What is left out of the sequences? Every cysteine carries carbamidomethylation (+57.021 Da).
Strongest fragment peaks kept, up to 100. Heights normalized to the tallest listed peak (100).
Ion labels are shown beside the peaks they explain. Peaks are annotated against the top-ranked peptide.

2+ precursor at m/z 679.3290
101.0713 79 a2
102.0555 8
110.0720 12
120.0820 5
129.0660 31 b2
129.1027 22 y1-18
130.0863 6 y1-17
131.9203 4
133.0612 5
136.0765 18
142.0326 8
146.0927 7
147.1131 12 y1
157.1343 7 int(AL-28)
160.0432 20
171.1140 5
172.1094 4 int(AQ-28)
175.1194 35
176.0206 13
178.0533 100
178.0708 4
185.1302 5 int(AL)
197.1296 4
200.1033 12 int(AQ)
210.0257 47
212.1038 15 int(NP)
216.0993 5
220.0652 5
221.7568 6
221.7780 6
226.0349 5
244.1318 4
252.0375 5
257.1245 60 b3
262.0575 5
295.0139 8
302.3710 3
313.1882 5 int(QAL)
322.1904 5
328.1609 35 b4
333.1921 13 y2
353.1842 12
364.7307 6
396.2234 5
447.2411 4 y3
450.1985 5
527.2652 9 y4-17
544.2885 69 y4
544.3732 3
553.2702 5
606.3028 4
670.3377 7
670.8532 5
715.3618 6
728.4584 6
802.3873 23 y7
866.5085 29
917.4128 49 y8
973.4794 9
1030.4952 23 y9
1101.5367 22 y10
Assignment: GAQALDSGNPNWK
Conf.: 99%
PTMs: none
Formula: C58H88N18O20
Theoretical neutral mass: 1356.6422 Da
Precursor mass error: +0.9 ppm
Matched intensity: 53%
Measured neutral mass: 1356.643 Da
Stretches of unproven order: G1-A2, S7-N9

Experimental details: Digestion enzyme: trypsin. The instrument used was Orbitrap Fusion. Note that fragments of known charge are reported as if singly charged.